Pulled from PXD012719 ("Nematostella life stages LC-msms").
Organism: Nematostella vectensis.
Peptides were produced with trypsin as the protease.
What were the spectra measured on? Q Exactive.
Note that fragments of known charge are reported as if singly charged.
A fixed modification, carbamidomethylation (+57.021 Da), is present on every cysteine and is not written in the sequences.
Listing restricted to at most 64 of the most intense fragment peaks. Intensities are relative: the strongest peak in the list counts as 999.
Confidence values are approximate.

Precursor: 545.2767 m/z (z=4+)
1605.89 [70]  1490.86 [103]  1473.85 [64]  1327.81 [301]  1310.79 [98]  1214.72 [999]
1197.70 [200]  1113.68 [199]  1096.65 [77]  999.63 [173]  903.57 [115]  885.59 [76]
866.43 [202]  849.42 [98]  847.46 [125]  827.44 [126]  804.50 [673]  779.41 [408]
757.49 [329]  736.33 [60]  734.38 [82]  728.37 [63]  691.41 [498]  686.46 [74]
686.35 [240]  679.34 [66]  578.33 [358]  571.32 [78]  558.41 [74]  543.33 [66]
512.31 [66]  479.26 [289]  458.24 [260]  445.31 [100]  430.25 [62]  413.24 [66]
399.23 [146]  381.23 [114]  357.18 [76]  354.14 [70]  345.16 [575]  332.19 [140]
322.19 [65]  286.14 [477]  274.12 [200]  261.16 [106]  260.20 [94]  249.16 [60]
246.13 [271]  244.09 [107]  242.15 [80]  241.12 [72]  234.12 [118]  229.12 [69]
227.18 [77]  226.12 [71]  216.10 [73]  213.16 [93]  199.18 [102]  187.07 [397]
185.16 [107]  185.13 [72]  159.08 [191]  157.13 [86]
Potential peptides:
* QGQGMVELLDQLSPETAPHK [tentative]
Observed mass: 2177.078 Da
Matched peaks:
1605.89 [70] [?]  1490.86 [103] [?]  1473.85 [64] [?]  1327.81 [301] [?]  1310.79 [98] [?]  1214.72 [999] [?]
1197.70 [200] [?]  1113.68 [199] [?]  1096.65 [77] [?]  999.63 [173] [?]  903.57 [115] [?]  885.59 [76] [?]
866.43 [202] [y8]  849.42 [98] [y8-NH3]  847.46 [125] [?]  827.44 [126] [?]  804.50 [673] [?]  779.41 [408] [y7]
757.49 [329] [?]  736.33 [60] [?]  734.38 [82] [?]  728.37 [63] [?]  691.41 [498] [?]  686.46 [74] [?]
686.35 [240] [?]  679.34 [66] [?]  578.33 [358] [?]  571.32 [78] [?]  558.41 [74] [?]  543.33 [66] [?]
512.31 [66] [?]  479.26 [289] [?]  458.24 [260] [?]  445.31 [100] [?]  430.25 [62] [?]  413.24 [66] [?]
399.23 [146] [?]  381.23 [114] [y3]  357.18 [76] [?]  354.14 [70] [b4-NH3]  345.16 [575] [?]  332.19 [140] [?]
322.19 [65] [?]  286.14 [477] [?]  274.12 [200] [?]  261.16 [106] [?]  260.20 [94] [?]  249.16 [60] [?]
246.13 [271] [?]  244.09 [107] [?]  242.15 [80] [?]  241.12 [72] [?]  234.12 [118] [?]  229.12 [69] [?]
227.18 [77] [?]  226.12 [71] [?]  216.10 [73] [?]  213.16 [93] [?]  199.18 [102] [?]  187.07 [397] [?]
185.16 [107] [?]  185.13 [72] [?]  159.08 [191] [?]  157.13 [86] [?]